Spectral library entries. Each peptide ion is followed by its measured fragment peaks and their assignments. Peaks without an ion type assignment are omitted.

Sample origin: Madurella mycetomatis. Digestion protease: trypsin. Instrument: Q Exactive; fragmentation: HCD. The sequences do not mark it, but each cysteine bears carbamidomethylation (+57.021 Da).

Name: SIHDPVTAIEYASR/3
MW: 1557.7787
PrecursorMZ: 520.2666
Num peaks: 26
158.0912 20 y(1)-NH3
173.1281 17 a(2)
175.1189 50 y(1)
201.1233 29 b(2)
215.1393 13 internal IE-CO
243.1336 11 internal IE
245.1234 18 y(2)-NH3
253.0930 67 internal HD
262.1508 17 y(2)
316.1598 14 y(3)-NH3
320.1720 18 b(3)-H2O
333.1878 35 y(3)
338.1824 20 b(3)
449.2139 9 internal HDPV
453.2084 65 b(4)
496.2513 96 y(4)
550.2630 12 b(5)
607.2834 28 y(5)-H2O
625.2927 100 y(5)
649.3358 10 b(6)
732.3708 14 b(7)-H2O
738.3790 30 y(6)
803.4059 10 b(8)-H2O
809.4105 17 y(7)
821.4090 18 b(8)
910.4646 12 y(8)
How sure: very high